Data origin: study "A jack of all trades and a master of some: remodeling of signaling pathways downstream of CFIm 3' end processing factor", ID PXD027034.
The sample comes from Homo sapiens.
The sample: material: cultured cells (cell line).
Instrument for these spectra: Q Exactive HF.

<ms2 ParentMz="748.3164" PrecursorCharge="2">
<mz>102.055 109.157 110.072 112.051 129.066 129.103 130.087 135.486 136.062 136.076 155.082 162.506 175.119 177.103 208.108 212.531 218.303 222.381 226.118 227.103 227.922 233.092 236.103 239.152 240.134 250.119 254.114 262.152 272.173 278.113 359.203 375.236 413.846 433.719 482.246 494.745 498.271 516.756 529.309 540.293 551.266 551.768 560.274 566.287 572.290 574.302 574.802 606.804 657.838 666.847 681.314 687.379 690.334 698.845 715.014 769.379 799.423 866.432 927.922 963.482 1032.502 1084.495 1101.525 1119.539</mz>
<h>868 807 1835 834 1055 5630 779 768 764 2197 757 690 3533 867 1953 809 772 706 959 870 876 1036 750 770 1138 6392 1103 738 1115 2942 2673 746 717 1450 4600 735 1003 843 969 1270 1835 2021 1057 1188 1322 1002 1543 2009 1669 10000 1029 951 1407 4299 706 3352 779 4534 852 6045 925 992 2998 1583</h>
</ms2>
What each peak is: -
Candidates, best first: no reliable match